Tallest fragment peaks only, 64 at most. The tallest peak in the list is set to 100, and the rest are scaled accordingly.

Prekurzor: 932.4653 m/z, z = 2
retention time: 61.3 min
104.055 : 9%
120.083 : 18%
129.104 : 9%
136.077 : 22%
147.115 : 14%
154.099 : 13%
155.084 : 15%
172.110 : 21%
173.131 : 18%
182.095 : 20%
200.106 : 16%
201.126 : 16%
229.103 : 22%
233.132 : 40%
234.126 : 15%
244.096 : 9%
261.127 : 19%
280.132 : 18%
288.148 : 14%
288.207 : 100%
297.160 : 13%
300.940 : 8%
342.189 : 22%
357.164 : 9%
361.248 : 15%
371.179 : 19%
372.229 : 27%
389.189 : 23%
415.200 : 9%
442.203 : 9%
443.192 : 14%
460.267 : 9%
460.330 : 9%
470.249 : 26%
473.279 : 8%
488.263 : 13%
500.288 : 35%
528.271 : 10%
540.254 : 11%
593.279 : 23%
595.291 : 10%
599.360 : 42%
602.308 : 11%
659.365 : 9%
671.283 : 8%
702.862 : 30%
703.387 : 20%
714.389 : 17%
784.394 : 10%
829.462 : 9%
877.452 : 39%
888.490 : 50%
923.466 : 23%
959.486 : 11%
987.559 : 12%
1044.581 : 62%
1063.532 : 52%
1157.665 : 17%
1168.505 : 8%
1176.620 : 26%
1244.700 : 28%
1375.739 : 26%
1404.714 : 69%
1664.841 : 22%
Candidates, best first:
- QAPYPMLWYDVPDIR - 0.90
Modifications: none; Calculated monoisotopic mass: 1862.9025 Da; Mass error: +7.2 ppm; Cleavages seen: 10 of 14; Source protein: Probable nicotinate-nucleotide adenylyltransferase (nadD, A0A9Q3XUG8); Protein positions: 159-173; Measured neutral mass: 1862.916 Da; Residues whose order the peaks leave open: Q1-A2, P5-M6, P12-D13, I14-R15
Matched peaks:
y2+	288.207
y4+	500.288
y5+	599.360
y6+	714.389
y7+	877.452
y8+	1063.532
y9+	1176.620
y11+	1404.714
y11++	702.862
y12++	784.394
y13+	1664.841
b2+	200.106
b3+	297.160
b2-H2O+	182.095
b3-NH3+	280.132
b5-NH3+	540.254
a2+	172.110
parent-H2O++	923.466
internal-PM	229.103
internal-PY-CO	233.132
internal-PY	261.127
internal-PML	342.189
internal-PMLW	528.271
internal-PYPML	602.308
M immonium	104.055
Y immonium	136.077
Further peaks fit a co-eluting peptide: SIMGVMSLGVGQGADVTIK, 2+, precursor 932.00. Ions: y1+ 147.115, b2+ 201.126, y3+ 361.248, b4+ 389.189, b5+ 488.263, y9+ 888.490, y10+ 987.559, y11+ 1044.581, y12+ 1157.665, y13+ 1244.700, y14+ 1375.739

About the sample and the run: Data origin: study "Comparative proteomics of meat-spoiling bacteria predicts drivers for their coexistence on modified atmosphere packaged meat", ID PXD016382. The sample: material: bacterial cells; medium: meat simulation medium; time: exponential growth phase. The proteins had been digested by trypsin. Fragmentation was carried out by HCD, with Q Exactive HF-X as the instrument.